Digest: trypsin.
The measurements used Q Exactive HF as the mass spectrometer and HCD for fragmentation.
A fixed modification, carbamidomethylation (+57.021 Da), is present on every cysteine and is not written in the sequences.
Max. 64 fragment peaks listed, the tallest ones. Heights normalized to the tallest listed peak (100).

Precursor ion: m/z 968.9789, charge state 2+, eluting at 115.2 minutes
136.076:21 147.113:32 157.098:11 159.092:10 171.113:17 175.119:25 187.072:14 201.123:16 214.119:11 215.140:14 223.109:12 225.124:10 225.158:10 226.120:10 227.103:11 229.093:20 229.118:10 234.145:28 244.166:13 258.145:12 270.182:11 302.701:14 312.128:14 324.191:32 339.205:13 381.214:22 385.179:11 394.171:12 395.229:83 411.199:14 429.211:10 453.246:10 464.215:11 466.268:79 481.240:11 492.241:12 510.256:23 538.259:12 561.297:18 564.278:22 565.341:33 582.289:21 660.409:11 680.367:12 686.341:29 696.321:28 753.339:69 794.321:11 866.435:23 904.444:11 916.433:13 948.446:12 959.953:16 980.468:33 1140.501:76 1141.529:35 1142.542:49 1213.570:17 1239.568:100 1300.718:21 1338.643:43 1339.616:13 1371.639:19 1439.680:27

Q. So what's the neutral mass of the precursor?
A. M = (m/z − 1.00728) × 2 = 1935.943 Da.

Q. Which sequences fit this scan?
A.
1. LGVNNTVVCNLGGEEFSK (near certain, 99%)

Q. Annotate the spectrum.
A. y11 at 1239.57, y10 at 1140.50, y7 at 753.34, y12 at 1338.64, y9 at 980.47, y1 at 147.11, y2 at 234.15, y6 at 696.32, y13 at 1439.68, y4 at 510.26, y8 at 866.44, y3 at 381.21, b6-NH3 at 582.29, int. NN at 229.09, b2 at 171.11, int. TV at 201.12, int. GE at 187.07, b7-H2O at 680.37, y4-H2O at 492.24, b3 at 270.18, int. GV at 157.10, int. VN at 214.12, b5-NH3 at 481.24, int. VNNT at 429.21